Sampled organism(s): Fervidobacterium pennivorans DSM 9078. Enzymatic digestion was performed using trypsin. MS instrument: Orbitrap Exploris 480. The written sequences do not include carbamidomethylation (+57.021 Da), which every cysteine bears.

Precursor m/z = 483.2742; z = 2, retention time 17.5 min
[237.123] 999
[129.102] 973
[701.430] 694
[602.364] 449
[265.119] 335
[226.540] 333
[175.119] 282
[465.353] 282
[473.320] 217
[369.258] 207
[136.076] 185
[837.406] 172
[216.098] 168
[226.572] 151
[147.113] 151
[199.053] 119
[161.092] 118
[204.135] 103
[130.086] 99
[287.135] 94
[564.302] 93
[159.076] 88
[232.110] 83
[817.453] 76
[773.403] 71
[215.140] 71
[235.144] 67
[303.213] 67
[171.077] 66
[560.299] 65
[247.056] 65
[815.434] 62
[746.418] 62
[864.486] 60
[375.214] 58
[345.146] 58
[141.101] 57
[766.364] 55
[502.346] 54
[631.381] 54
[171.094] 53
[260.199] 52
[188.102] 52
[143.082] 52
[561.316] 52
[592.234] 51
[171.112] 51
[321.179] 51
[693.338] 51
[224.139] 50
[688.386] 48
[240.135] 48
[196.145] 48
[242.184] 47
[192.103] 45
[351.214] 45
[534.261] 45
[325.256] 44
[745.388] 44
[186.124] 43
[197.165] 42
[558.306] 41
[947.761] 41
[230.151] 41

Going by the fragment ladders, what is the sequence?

Since the precursor at m/z 483.2742 has charge 2+, its neutral mass is 964.534 Da.

y ladder, read from the C-terminal end, beginning with water plus a proton (19.018):
y1 175.119: +156.101 = R
y2 303.213: +128.094 = K
y4 473.320: +170.107 = maybe A + V, or G + L/I; order not shown
y5 602.364: +129.044 = E
y6 701.430: +99.066 = V
y7 864.486: +163.056 = Y
Delta mass, final y ion to intact peptide (MH+): 101.06 = T

These steps get as far as TYVE[170.107]KR, leaving the gaps open.

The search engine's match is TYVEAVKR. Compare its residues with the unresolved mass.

170.107: AV, 170.106 by calculation
Whole peptide: calculated 964.534 Da, measured 964.534.

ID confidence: 0.99
Explained peaks: Y immonium 136.076 | y1 175.119 | a2 237.123 | b2 265.119 | y2 303.213 | y6(2+) 351.214 | y4 473.320 | y5 602.364 | y6 701.430 | y7 864.486